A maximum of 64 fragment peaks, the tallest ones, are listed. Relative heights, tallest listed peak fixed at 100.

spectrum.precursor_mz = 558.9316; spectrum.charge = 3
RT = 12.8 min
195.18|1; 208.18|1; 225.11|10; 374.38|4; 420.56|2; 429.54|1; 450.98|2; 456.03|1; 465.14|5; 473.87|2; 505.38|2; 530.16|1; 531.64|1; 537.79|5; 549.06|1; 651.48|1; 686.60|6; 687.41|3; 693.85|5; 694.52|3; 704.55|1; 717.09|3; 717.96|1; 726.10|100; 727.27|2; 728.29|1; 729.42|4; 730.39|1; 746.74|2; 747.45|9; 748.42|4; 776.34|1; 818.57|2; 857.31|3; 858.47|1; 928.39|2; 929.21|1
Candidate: SHPEYDQAPEM[Oxidation]VKK
Confidence: 0.99
Competing matches: none in contention
Chemical formula: C72H111N19O25S; Theoretical neutral mass: 1673.7719 Da; Mass error: +0.6 ppm; Share of listed intensity explained: 67%; Backbone bonds with an ion: 4 of 13; From protein: ATPase family associated with various cellular activities (AAA) (CLNEO_26830, A0A136WBT8); Species: Anaerotignum neopropionicum
Peak annotations: b2 225.11, y8^2 473.87, y12-H2O^2 717.09, y12^2 726.10, y6 747.45, y6 iso1 748.42, b7 857.31, b7 iso1 858.47

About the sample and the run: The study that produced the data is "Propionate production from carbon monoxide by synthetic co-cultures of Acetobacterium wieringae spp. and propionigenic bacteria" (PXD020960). The study's record names Acetobacterium wieringae and Anaerotignum neopropionicum DSM 3847. The sample was digested using trypsin. These are CID spectra acquired on LTQ Orbitrap. Fragment tolerance: 0.5 m/z.